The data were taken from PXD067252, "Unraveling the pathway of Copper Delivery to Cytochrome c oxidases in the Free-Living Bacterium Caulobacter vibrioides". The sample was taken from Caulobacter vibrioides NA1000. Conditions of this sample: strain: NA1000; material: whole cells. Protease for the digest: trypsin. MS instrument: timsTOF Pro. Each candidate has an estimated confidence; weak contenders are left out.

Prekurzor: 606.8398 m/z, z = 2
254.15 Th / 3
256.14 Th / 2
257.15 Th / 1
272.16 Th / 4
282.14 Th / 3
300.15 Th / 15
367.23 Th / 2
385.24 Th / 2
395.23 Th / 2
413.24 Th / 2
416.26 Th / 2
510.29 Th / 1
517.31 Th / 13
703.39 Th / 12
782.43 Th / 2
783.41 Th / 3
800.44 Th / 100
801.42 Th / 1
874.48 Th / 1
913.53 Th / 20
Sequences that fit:
1. EGILPWTLQR (0.99)
Theoretical neutral mass: 1211.6663 Da
Share of listed intensity explained: 95%
Bond coverage: 5 of 9
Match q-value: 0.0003
From protein: Cobaltochelatase subunit CobS (CCNA_03115, A0A0H3CCB1)
Organism: Caulobacter vibrioides
Precursor neutral mass: 1211.665 Da
Order not shown by the fragments: E1-I3, L8-R10
Peak identities: a3+ at 272.16; b3-H2O+ at 282.14; b3+ at 300.15; a4+ at 385.24; b4-H2O+ at 395.23; b4+ at 413.24; y3+ at 416.26; b5+ at 510.29; y4+ at 517.31; y5+ at 703.39; y6-H2O+ at 782.43; y6-NH3+ at 783.41; y6+ at 800.44; y7+ at 913.53